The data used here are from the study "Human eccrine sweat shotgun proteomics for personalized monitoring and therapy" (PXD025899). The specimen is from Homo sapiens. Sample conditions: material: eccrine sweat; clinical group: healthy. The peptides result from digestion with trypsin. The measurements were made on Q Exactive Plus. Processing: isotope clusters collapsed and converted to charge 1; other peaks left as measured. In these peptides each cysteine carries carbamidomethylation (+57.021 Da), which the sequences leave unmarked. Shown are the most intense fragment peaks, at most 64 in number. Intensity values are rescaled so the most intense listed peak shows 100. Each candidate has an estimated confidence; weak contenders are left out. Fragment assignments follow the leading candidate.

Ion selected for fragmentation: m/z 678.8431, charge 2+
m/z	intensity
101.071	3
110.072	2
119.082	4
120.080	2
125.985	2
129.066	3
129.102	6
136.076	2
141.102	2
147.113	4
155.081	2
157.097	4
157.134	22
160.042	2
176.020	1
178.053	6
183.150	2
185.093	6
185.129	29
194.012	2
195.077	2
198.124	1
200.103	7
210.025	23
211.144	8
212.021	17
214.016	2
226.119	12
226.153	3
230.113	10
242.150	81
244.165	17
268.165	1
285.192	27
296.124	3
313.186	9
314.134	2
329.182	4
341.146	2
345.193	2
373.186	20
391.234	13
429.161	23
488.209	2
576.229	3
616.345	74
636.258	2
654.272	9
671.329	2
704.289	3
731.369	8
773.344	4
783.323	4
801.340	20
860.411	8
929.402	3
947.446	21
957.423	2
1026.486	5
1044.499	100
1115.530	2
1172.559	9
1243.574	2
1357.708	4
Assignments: 147.11 y1 | 244.17 y2 | 391.23 y3 | 616.35 y5 | 731.37 y6 | 860.41 y7 | 947.45 y8 | 1044.50 y9 | 1115.53 y10 | 1172.56 y11 | 185.13 b2 | 242.15 b3 | 313.19 b4 | 129.10 y1-H2O | 226.15 y2-H2O | 1026.49 y9-H2O | 157.13 a2 | 285.19 a4 | 129.07 internal-AG | 157.10 internal-PS-CO | 185.09 internal-PS | 198.12 internal-PQ-CO | 200.10 internal-AGA | 226.12 internal-PQ | 296.12 internal-PSE-H2O | 314.13 internal-PSE | 341.15 internal-DPQ | 373.19 internal-PQF | 429.16 internal-PSED | 654.27 internal-PSEDPQ | 101.07 Imm-Q | 120.08 Imm-F
Peptide: LAGAPSEDPQFPK
Est. probability: 99%
Runners-up: n/a
PTMs: none
Formula: C61H93N15O20
Theoretical neutral mass: 1355.6721 Da
Explained intensity: 78%
Backbone bonds with an ion: 10 of 12
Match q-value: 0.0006
Source protein: Sulfhydryl oxidase 1 (QSOX1, O00391)
Taxon: Homo sapiens